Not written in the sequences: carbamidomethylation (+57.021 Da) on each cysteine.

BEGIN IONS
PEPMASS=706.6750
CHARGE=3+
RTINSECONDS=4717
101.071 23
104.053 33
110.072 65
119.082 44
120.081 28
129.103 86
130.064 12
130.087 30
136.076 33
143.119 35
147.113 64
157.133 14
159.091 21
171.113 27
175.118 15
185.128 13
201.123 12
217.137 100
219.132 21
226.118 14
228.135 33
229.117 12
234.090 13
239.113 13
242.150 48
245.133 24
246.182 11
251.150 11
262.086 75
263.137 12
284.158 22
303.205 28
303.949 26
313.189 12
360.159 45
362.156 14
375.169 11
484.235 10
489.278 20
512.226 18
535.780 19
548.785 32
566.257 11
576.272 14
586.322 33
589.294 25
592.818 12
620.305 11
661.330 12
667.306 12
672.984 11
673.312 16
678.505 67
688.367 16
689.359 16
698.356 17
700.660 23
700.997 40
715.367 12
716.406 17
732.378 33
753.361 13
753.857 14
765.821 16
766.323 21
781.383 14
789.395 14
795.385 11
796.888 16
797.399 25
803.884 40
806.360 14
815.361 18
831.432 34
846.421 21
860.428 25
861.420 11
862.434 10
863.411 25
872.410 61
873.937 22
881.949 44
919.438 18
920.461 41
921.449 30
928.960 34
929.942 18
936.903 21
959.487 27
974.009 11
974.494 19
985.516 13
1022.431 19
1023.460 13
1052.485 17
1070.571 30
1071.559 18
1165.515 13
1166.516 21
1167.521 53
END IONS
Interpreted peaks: {"imm Q": 101.071, "imm H": 110.072, "imm F": 120.081, "y1-H2O": 129.103, "y1-NH3": 130.087, "y1": 147.113, "imm W": 159.091, "a2": 234.090, "y2": 246.182, "b2": 262.086, "y3": 303.205, "b3": 375.169, "a4": 484.235, "y4": 489.278, "b4": 512.226, "y9²⁺": 548.785, "y16³⁺": 672.984, "y16³⁺+i": 673.312, "precursor-H2O³⁺": 700.660, "precursor-NH3³⁺": 700.997, "y6": 716.406, "y12²⁺": 753.361, "y12²⁺+i": 753.857, "b12²⁺": 765.821, "b12²⁺+i": 766.323, "y13-NH3²⁺": 795.385, "y13²⁺": 803.884, "b13-H2O²⁺": 806.360, "b13²⁺": 815.361, "y7": 831.432, "y14-H2O²⁺": 863.411, "y14²⁺": 872.410, "y15-NH3²⁺": 920.461, "y15²⁺": 928.960, "b15²⁺": 936.903, "y8": 959.487, "b8": 1022.431}
Candidate peptides:
#1 TCIHTFFDHQDQVWGVK, high, 90%
Explained intensity: 42%; Bond coverage: 14 of 16; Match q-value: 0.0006; From protein: Superkiller complex protein 8 (Skic8, Q9ERF3); Position in protein: 265-281; Species: Mus musculus; Neutral mass: 2117.003 Da; Order not shown by the fragments: F6-D8

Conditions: Taxon: Mus musculus. Sample conditions: genotype: wild type; health: healthy. The sample was digested using trypsin. For these measurements the instrument was Q Exactive HF-X and fragmentation was done by HCD.